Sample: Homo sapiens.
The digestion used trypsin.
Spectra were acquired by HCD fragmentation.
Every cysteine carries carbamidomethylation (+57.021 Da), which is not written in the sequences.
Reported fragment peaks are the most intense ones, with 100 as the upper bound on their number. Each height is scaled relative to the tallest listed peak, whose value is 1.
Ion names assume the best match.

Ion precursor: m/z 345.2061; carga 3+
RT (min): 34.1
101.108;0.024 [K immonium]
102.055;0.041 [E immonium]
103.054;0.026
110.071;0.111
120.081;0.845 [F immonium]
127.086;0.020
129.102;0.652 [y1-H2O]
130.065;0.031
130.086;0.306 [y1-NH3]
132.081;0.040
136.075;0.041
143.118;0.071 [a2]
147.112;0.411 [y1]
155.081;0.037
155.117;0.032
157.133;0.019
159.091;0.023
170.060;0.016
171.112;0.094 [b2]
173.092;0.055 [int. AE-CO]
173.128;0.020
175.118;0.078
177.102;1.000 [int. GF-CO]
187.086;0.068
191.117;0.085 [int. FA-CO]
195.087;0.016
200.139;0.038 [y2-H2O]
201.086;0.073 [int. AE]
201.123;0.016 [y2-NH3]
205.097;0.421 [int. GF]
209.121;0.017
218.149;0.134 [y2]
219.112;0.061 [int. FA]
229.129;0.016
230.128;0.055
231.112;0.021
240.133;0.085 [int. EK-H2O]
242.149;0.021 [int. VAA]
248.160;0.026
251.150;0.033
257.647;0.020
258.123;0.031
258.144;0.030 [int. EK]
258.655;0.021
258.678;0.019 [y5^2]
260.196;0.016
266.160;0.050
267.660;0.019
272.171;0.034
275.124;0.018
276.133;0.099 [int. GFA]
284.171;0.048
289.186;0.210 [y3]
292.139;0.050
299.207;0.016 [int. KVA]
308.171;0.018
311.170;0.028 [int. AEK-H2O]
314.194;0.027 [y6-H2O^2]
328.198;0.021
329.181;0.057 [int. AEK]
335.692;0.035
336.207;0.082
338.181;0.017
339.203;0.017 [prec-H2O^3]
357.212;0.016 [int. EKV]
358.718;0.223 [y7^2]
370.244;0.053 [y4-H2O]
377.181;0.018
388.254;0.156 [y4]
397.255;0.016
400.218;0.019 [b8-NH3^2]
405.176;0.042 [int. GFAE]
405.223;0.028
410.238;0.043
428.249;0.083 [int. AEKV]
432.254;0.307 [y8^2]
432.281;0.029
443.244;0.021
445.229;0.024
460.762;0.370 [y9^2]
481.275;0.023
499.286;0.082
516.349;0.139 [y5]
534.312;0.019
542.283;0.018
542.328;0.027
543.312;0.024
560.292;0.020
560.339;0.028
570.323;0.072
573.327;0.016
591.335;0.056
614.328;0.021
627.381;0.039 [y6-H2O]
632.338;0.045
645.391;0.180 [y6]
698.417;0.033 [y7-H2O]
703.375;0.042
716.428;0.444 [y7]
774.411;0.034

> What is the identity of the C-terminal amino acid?
That is lysine (K).

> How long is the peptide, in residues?
Its length is 10 residues.

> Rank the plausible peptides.
IGFAEKVAAK (confident)

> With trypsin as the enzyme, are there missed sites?
Cleavage did not occur after K6; the total is 1.

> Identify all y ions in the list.
y1, y2, y3, y4, y5, y6, y7, y8 and y9.

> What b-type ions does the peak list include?
b2.